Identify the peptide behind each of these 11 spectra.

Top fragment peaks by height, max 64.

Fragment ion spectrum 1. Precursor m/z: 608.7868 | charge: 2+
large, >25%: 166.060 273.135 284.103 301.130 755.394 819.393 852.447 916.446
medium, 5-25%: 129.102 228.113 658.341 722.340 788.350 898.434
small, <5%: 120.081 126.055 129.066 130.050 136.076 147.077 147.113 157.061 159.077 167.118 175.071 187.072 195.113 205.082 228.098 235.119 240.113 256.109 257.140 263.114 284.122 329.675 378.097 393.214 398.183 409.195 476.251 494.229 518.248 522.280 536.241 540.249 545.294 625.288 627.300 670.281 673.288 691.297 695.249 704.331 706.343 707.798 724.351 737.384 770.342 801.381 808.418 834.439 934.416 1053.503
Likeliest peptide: YHPPPTM(ox)TEK 99%
Elemental formula: C54H81N13O17S; Calculated monoisotopic mass: 1215.5594 Da; Organism: Caenorhabditis elegans
Peak assignments: 129.10 [y1-H2O], 136.08 [immonium Y], 147.11 [y1], 167.12 [int. PP-CO], 195.11 [int. PP], 235.12 [int. HP], 273.14 [a2], 301.13 [b2], 393.21 [int. PPPT], 398.18 [b3], 518.25 [y9-H2O(2+)], 540.25 [int. PPPTM(ox)], 625.29 [y5], 658.34 [y6-CH4SO], 673.29 [int. PPTM(ox)TE], 704.33 [y6-H2O], 722.34 [y6], 755.39 [y7-CH4SO], 801.38 [y7-H2O], 819.39 [y7], 852.45 [y8-CH4SO], 898.43 [y8-H2O], 916.45 [y8], 1053.50 [y9]

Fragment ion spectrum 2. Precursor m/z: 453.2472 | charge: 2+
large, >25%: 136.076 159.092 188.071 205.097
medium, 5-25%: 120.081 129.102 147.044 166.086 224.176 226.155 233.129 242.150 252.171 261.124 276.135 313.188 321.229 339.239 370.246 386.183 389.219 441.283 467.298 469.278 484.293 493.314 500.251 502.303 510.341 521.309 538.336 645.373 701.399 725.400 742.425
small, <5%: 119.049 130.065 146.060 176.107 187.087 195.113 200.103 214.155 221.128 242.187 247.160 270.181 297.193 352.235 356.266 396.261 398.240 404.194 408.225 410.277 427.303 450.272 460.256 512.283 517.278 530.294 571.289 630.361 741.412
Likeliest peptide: YPKLQAW 99%
Elemental formula: C45H64N10O10; Calculated monoisotopic mass: 904.4807 Da; Organism: Caenorhabditis elegans
Peak assignments: 136.08 [immonium Y], 159.09 [immonium W], 187.09 [y1-H2O], 200.10 [int. QA], 205.10 [y1], 214.16 [int. LQ-CO], 226.16 [int. PK], 233.13 [a2], 242.15 [int. LQ], 242.19 [int. KL], 261.12 [b2], 276.14 [y2], 313.19 [int. LQA], 339.24 [int. PKL], 370.25 [int. KLQ], 386.18 [y3-H2O], 389.22 [b3], 404.19 [y3], 441.28 [int. KLQA], 467.30 [int. PKLQ], 484.29 [b4-H2O], 500.25 [y4-NH3], 502.30 [b4], 517.28 [y4], 538.34 [int. PKLQA], 630.36 [b5], 645.37 [y5], 701.40 [b6], 725.40 [y6-NH3], 742.43 [y6]

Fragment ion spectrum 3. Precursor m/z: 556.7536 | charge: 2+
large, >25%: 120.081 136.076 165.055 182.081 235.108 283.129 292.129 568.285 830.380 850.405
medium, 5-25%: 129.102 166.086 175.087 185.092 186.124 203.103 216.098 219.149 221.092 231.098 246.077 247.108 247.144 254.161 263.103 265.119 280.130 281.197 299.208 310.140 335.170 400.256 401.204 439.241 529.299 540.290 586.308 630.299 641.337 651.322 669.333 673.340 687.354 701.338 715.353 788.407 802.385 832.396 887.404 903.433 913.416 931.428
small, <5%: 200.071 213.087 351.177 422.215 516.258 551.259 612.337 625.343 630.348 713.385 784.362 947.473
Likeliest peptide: DFPRNAETY 99%
Elemental formula: C49H69N13O17; Calculated monoisotopic mass: 1111.4934 Da; Organism: Caenorhabditis elegans
Peak assignments: 120.08 [immonium F], 136.08 [immonium Y], 182.08 [y1], 203.10 [int. ET-CO], 213.09 [int. ET-H2O], 231.10 [int. ET], 235.11 [a2], 254.16 [int. PR], 263.10 [b2], 265.12 [y2-H2O], 283.13 [y2], 439.24 [int. PRNA], 516.26 [b4], 568.29 [int. PRNAE], 630.30 [b5], 669.33 [int. PRNAET], 673.34 [a6], 701.34 [b6], 802.39 [a7], 830.38 [b7], 832.40 [y7-H2O], 850.41 [y7], 903.43 [a8], 913.42 [b8-H2O], 931.43 [b8]

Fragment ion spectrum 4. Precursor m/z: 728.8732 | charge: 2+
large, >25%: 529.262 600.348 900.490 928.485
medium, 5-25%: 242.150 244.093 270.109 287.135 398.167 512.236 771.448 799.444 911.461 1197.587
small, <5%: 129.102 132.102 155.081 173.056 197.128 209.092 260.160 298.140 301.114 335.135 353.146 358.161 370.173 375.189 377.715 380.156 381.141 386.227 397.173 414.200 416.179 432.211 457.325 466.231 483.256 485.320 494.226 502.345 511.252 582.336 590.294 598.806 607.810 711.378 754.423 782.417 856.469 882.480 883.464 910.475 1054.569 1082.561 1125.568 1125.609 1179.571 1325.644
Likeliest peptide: RKTVDQAEPGDQL 99%
Elemental formula: C60H101N19O23; Calculated monoisotopic mass: 1455.7318 Da
Peak assignments: 132.10 [y1], 155.08 [int. PG], 173.06 [int. GD], 242.15 [y2-H2O], 244.09 [int. DQ], 260.16 [y2], 270.11 [int. PGD], 298.14 [int. AEP], 301.11 [int. GDQ], 358.16 [y3-NH3], 375.19 [y3], 398.17 [int. PGDQ], 414.20 [y4-H2O], 432.21 [y4], 457.33 [a4], 485.32 [b4], 511.25 [y5-H2O], 512.24 [y5-NH3], 529.26 [y5], 582.34 [b5-H2O], 590.29 [b11-H2O(2+)], 600.35 [b5], 711.38 [b6-NH3], 771.45 [a7], 782.42 [b7-NH3], 799.44 [b7], 900.49 [a8], 910.48 [b8-H2O], 911.46 [b8-NH3], 928.49 [b8], 1054.57 [a10], 1082.56 [b10], 1179.57 [b11-H2O], 1197.59 [b11], 1325.64 [b12]

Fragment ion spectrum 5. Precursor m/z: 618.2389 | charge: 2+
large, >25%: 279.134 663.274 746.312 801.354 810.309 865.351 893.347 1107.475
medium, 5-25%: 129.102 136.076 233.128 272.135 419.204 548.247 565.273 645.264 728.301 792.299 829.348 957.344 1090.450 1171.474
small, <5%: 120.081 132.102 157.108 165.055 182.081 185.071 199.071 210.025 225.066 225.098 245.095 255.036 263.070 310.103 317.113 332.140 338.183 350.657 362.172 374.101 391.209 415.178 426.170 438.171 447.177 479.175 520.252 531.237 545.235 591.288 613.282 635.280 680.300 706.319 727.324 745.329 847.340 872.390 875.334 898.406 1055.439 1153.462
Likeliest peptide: RDFEDM(ox)M(ox)PY 99%
Elemental formula: C52H74N12O19S2; Calculated monoisotopic mass: 1234.4635 Da; Organism: Caenorhabditis elegans
Peak assignments: 120.08 [immonium F], 136.08 [immonium Y], 182.08 [y1], 245.10 [int. M(ox)P], 263.07 [int. DM(ox)], 272.14 [b2], 279.13 [y2], 332.14 [b5(2+)], 362.17 [y3-CH4SO], 391.21 [a3], 419.20 [b3], 426.17 [y3], 479.18 [b7(2+)], 520.25 [a4], 548.25 [b4], 635.28 [a5], 645.26 [b5-H2O], 663.27 [b5], 746.31 [b6-CH4SO], 792.30 [b6-H2O], 810.31 [b6], 893.35 [b7-CH4SO], 957.34 [b7]

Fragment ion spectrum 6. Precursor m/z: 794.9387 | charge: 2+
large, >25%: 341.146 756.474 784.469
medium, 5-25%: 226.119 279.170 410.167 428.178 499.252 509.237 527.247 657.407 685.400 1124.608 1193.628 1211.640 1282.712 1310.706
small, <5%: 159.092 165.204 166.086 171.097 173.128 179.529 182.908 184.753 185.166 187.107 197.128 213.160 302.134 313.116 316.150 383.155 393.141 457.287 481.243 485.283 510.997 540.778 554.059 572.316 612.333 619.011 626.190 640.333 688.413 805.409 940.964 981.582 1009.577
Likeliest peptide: RQSISIVPQDSVLF 99%
Elemental formula: C71H117N19O22; Calculated monoisotopic mass: 1587.8621 Da
Peak assignments: 166.09 [y1], 185.17 [int. IV-CO], 187.11 [int. SV], 197.13 [int. VP], 213.16 [int. IV], 226.12 [int. PQ], 279.17 [y2], 302.13 [int. DSV], 341.15 [int. PQD], 428.18 [int. PQDS], 457.29 [a4], 485.28 [b4], 527.25 [int. PQDSV], 572.32 [b5], 640.33 [int. PQDSVL], 657.41 [a6], 685.40 [b6], 756.47 [a7], 784.47 [b7], 805.41 [y7], 981.58 [a9], 1009.58 [b9], 1124.61 [b10], 1193.63 [b11-H2O], 1211.64 [b11], 1282.71 [a12], 1310.71 [b12]

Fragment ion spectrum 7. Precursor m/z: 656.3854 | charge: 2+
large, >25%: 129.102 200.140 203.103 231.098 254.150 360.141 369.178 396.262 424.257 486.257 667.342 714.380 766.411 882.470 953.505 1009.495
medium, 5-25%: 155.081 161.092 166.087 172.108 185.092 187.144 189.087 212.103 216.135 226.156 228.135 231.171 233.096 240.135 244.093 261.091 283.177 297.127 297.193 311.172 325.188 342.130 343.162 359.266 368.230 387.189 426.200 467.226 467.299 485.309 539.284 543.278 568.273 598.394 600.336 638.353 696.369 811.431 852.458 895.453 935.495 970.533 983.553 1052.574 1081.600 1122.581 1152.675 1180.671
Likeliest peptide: KSIGVDNPAAKVL 99%
Elemental formula: C58H102N16O18; Calculated monoisotopic mass: 1310.7558 Da; Organism: Caenorhabditis elegans
Peak assignments: 216.14 [b2], 231.17 [y2], 359.27 [y3], 368.23 [b4-H2O], 467.30 [b5-H2O], 485.31 [b5], 598.39 [y6], 600.34 [b6], 696.37 [b7-H2O], 714.38 [b7], 811.43 [b8], 882.47 [b9], 935.50 [b10-H2O], 953.51 [b10], 983.55 [y10], 1081.60 [b11], 1152.68 [a12], 1180.67 [b12]

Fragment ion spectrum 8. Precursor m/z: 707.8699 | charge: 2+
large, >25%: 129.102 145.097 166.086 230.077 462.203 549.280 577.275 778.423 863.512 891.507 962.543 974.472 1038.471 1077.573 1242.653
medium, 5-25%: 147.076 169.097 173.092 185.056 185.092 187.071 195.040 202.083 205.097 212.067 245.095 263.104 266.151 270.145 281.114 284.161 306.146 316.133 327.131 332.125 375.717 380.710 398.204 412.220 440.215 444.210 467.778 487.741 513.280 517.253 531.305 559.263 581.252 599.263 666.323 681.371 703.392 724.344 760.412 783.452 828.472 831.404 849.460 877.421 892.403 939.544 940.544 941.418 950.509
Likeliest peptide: TAPSVKHGTAIADF 98%
Elemental formula: C63H99N17O20; Calculated monoisotopic mass: 1413.7252 Da; Organism: Caenorhabditis elegans
Peak assignments: 145.10 [a2], 166.09 [y1], 173.09 [b2], 263.10 [y2-H2O], 266.15 [int. PSV-H2O], 270.15 [b3], 281.11 [y2], 284.16 [int. PSV], 380.71 [b8-H2O(2+)], 703.39 [b7-H2O], 760.41 [b8-H2O], 778.42 [b8], 831.40 [y8], 950.51 [b10], 1242.65 [y12]

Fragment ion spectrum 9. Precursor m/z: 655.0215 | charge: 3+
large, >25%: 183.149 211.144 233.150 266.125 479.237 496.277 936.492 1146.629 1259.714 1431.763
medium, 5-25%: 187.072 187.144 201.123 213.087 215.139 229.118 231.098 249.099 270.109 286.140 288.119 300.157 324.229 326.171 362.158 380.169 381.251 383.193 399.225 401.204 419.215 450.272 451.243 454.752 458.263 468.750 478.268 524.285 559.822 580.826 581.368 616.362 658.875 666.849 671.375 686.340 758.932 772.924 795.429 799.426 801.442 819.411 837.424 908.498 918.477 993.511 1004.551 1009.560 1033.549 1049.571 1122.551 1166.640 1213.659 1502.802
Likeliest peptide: HQNVKTEVPLLGDIGETL 99%
Elemental formula: C86H143N23O29; Calculated monoisotopic mass: 1962.0422 Da; Organism: Caenorhabditis elegans
Peak assignments: 183.15 [int. PL-CO], 187.07 [int. GE], 201.12 [int. EV-CO], 211.14 [int. PL], 213.09 [int. TE-H2O], 215.14 [y2-H2O], 229.12 [int. EV], 231.10 [int. TE], 233.15 [y2], 249.10 [b2-NH3], 266.13 [b2], 270.11 [int. GET-H2O], 286.14 [int. LGD], 288.12 [int. GET], 300.16 [int. IGE], 324.23 [int. PLL], 326.17 [int. EVP], 362.16 [b3-H2O], 380.17 [b3], 381.25 [int. PLLG], 399.23 [int. LLGD], 401.20 [y4-H2O], 419.22 [y4], 451.24 [a4], 458.26 [int. VKTE], 468.75 [b8(2+)], 479.24 [b4], 496.28 [int. PLLGD], 658.88 [b12(2+)], 686.34 [y7-H2O], 772.92 [b14(2+)], 799.43 [y8-H2O], 801.44 [b15(2+)], 819.41 [b7-H2O], 837.42 [b7], 908.50 [a8], 918.48 [b8-H2O], 936.49 [b8], 1009.56 [y10-H2O], 1033.55 [b9], 1146.63 [b10], 1259.71 [b11], 1431.76 [b13]

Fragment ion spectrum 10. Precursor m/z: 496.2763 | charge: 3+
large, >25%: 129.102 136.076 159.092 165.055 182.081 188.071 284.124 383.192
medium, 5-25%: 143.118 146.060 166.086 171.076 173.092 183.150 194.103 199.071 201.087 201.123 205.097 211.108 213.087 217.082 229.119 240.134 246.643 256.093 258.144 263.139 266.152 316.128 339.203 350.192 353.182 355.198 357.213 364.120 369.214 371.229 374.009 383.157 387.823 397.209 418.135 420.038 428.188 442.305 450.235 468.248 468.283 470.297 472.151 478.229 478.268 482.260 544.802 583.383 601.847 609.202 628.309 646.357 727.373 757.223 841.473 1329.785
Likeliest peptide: KEVILEEKIAEW 99%
Elemental formula: C69H111N15O21; Calculated monoisotopic mass: 1485.8079 Da; Organism: Caenorhabditis elegans
Peak assignments: 159.09 [immonium W], 205.10 [y1], 240.13 [b2-H2O], 258.14 [b2], 316.13 [y2-H2O], 339.20 [b3-H2O], 357.21 [b3], 442.31 [a4], 470.30 [b4], 583.38 [b5], 646.36 [y5], 841.47 [b7]

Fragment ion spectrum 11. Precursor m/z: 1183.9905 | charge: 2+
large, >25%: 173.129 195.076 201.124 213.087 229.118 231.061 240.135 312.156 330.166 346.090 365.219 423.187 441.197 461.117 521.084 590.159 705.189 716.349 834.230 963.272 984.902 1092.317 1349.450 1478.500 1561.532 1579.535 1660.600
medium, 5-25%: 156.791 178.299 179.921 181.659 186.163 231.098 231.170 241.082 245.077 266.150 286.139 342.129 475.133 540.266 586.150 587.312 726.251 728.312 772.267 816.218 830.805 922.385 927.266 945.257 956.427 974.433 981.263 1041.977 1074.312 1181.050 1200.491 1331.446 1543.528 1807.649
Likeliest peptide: DDDDEDEEEKEETVEVETVL 99%
Elemental formula: C95H147N21O49; Calculated monoisotopic mass: 2365.9657 Da; Organism: Caenorhabditis elegans
Peak assignments: 231.06 [b2], 231.17 [y2], 312.16 [int. ETV-H2O], 330.17 [int. ETV], 346.09 [b3], 461.12 [b4], 475.13 [int. DDDE], 590.16 [b5], 705.19 [b6], 816.22 [b7-H2O], 830.81 [b14-H2O(2+)], 834.23 [b7], 945.26 [b8-H2O], 963.27 [b8], 1074.31 [b9-H2O], 1092.32 [b9], 1331.45 [b11-H2O], 1349.45 [b11], 1478.50 [b12], 1561.53 [b13-H2O], 1579.54 [b13], 1660.60 [b14-H2O], 1807.65 [b15]

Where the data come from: The origin of the sample is Caenorhabditis elegans. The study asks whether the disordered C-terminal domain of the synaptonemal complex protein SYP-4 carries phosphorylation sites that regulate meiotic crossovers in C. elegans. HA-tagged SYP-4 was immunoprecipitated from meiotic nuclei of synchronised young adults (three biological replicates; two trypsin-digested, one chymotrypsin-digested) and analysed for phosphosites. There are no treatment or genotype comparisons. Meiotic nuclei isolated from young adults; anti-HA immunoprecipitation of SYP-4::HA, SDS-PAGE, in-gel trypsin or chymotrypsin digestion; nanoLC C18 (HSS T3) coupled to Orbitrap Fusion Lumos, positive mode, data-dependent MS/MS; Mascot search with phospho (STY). Proteins were digested with chymotrypsin.